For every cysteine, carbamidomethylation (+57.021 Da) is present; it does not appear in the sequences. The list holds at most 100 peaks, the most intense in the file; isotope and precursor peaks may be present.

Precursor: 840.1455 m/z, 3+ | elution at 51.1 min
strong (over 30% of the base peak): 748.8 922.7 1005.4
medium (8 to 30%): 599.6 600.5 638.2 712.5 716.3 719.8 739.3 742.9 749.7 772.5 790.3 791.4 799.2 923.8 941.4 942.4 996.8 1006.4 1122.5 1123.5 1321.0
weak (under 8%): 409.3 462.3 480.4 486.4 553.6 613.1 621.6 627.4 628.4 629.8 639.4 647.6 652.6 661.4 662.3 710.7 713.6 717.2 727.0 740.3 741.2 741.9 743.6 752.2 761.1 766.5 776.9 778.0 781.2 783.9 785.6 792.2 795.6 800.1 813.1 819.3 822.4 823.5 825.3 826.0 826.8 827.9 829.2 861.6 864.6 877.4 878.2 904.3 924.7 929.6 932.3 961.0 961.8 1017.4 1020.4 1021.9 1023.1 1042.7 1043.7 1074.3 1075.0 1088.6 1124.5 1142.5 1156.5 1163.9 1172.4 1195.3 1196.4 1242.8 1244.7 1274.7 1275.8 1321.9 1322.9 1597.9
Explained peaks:
mz,ion
486.4,y4+
599.6,y5+
638.2,b6+
639.4,b6+ M+1
712.5,y6+
713.6,y6+ M+1
716.3,y18+++
739.3,y13++
748.8,y19+++
772.5,y20+++
795.6,y14++
799.2,b14++
922.7,y8+
923.8,y8+ M+1
929.6,b8+
941.4,y16++
1005.4,y17++
1042.7,b9+
1043.7,b9+ M+1
1122.5,y19++
1321.0,y12+
1321.9,y12+ M+1
Potential peptides:
* FGAPHQQYLRPTTVPLILPTLR (very strong)
Formula: C118H188N32O29
Precursor error: -2.9 ppm
Explained intensity: 49%
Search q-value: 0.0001
Precursor neutral mass: 2517.415 Da
Residues the ladder does not order: F1-G2, Q7-Y8, P11-V14, P15-L16, P19-R22

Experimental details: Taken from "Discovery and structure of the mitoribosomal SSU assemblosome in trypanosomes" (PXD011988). The sample was taken from Trypanosoma brucei brucei TREU927. Sample conditions: strain: TREU927; material: affinity-purified mitoribosomal small subunit assembly intermediate. Peptides were generated by digestion with trypsin. Note that the instrument was LTQ Orbitrap Elite. The fragment scans are low resolution (about ±0.5 m/z).